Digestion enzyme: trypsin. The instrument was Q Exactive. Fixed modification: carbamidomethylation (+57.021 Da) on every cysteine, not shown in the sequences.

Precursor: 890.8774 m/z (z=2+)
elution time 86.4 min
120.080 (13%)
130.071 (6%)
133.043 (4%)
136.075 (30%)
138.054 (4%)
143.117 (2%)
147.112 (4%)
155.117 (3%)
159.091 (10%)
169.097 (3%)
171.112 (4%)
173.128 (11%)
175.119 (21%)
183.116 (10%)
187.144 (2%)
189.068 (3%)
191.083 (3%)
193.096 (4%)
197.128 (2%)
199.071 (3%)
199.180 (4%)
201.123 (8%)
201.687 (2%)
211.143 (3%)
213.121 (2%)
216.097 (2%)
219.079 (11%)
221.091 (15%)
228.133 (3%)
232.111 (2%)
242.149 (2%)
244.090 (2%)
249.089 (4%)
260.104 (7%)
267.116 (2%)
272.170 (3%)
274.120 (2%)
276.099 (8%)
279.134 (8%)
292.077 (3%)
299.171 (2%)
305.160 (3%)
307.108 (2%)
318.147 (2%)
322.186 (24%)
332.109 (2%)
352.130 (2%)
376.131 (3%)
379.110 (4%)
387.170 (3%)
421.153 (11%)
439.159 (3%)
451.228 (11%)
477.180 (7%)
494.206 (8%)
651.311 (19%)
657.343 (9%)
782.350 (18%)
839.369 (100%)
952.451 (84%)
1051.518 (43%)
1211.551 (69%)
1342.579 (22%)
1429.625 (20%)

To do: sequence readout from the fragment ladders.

The precursor appears at m/z 890.8774 with charge 2+; its neutral mass is 1779.740 Da.

The y ladder begins at 19.018 (water plus a proton) and is read from the C-terminus:
y1 175.119: +156.101 = R
y2 322.186: +147.067 = F
y3 451.228: +129.042 = E
y5 651.311: +200.083 = a gap (could be A + E, in either order)
y6 782.350: +131.039 = M
y7 839.369: +57.019 = G
y8 952.451: +113.082 = L/I
y9 1051.518: +99.067 = V
y10 1211.551: +160.033 = C(+57.02)
y11 1342.579: +131.028 = M
y12 1429.625: +87.046 = S
Intact peptide (MH+) less the final y ion: 351.12 = a gap, not read here

Starting from a proton (1.007), the b series reads from the N-terminus:
b2 221.091: +220.084 = a gap (could be G + Y, in either order)
b3 352.130: +131.039 = M
b4 439.159: +87.029 = S

From these steps alone: <220.084>MSMCVLGM<200.083>EFR. Read L as L or I.

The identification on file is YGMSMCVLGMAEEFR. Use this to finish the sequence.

YG accounts for the 220.084 gap (calc. 220.085).
AE accounts for the 200.083 gap (calc. 200.080).
Whole peptide: calculated 1779.745 Da, measured 1779.740.

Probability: 99%
Ion assignments: y7 (839.37) | y8 (952.45) | y10 (1211.55) | y9 (1051.52) | immonium Y (136.08) | y2 (322.19) | y11 (1342.58) | y1 (175.12) | y12 (1429.63) | y5 (651.31) | y6 (782.35) | b2 (221.09) | immonium F (120.08) | y3 (451.23) | int(MS) (219.08) | b4-18 (421.15) | int(GMS) (276.10) | int(CV) (260.10) | int(SMC) (379.11) | a2 (193.10) | immonium C(cam) (133.04) | int(LG) (171.11) | int(MS-28) (191.08) | b4 (439.16) | y2-17 (305.16) | int(GM) (189.07) | int(MC) (292.08) | b3 (352.13) | int(CV-28) (232.11) | int(LG-28) (143.12)